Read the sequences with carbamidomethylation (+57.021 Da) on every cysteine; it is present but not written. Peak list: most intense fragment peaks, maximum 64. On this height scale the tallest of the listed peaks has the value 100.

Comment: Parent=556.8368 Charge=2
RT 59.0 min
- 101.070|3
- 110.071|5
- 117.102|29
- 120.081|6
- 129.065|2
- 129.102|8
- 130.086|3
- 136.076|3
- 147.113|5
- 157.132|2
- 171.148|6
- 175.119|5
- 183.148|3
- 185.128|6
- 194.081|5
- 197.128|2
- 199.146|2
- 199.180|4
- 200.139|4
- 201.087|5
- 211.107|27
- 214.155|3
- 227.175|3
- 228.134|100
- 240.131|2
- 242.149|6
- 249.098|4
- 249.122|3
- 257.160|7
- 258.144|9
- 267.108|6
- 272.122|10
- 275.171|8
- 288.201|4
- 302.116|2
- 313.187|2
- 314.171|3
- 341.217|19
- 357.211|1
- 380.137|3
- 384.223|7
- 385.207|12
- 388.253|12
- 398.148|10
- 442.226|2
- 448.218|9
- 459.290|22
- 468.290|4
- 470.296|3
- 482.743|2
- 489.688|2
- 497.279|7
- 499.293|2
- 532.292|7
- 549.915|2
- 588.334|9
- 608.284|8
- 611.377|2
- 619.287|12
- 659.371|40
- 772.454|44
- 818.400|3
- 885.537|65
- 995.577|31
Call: VQIIAEALQK [99%]
Calculated mass: 1111.6601 Da; Precursor mass error: -1.0 ppm; Explained intensity: 74%; Bonds covered: 8 of 9; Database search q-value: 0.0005; Order taken from the database: V1-Q2
Fragment matches:
- 101.070|3 (imm. Q)
- 110.071|5 (none)
- 117.102|29 (none)
- 120.081|6 (none)
- 129.065|2 (none)
- 129.102|8 (y1-18)
- 130.086|3 (y1-17)
- 136.076|3 (none)
- 147.113|5 (y1)
- 157.132|2 (int(IA-28))
- 171.148|6 (none)
- 175.119|5 (none)
- 183.148|3 (none)
- 185.128|6 (int(IA))
- 194.081|5 (none)
- 197.128|2 (none)
- 199.146|2 (none)
- 199.180|4 (int(II-28))
- 200.139|4 (a2)
- 201.087|5 (int(AE))
- 211.107|27 (b2-17)
- 214.155|3 (int(QI-28))
- 227.175|3 (int(II))
- 228.134|100 (b2)
- 240.131|2 (none)
- 242.149|6 (int(QI))
- 249.098|4 (none)
- 249.122|3 (none)
- 257.160|7 (y2-18)
- 258.144|9 (y2-17)
- 267.108|6 (none)
- 272.122|10 (int(AEA))
- 275.171|8 (y2)
- 288.201|4 (none)
- 302.116|2 (none)
- 313.187|2 (int(ALQ))
- 314.171|3 (int(IAE))
- 341.217|19 (b3)
- 357.211|1 (none)
- 380.137|3 (none)
- 384.223|7 (none)
- 385.207|12 (int(IAEA))
- 388.253|12 (y3)
- 398.148|10 (none)
- 442.226|2 (int(EALQ))
- 448.218|9 (none)
- 459.290|22 (y4)
- 468.290|4 (none)
- 470.296|3 (none)
- 482.743|2 (none)
- 489.688|2 (none)
- 497.279|7 (none)
- 499.293|2 (none)
- 532.292|7 (none)
- 549.915|2 (none)
- 588.334|9 (y5)
- 608.284|8 (none)
- 611.377|2 (none)
- 619.287|12 (none)
- 659.371|40 (y6)
- 772.454|44 (y7)
- 818.400|3 (none)
- 885.537|65 (y8)
- 995.577|31 (y9-18)

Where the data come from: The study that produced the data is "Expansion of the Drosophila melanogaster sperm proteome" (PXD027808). The analysed material came from Drosophila melanogaster. Proteomic analysis of sperm isolated from seminal vesicles of Drosophila melanogaster males to expand the sperm proteome. Sperm came from 7-day-old virgin and mated males, about 300 males pooled per replicate, with two biological replicates per condition planned. Sample conditions: strain: w1118; material: sperm from seminal vesicles; time: 7 days old; medium: cornmeal medium. The digest was prepared with trypsin. MS/MS acquired on Q Exactive.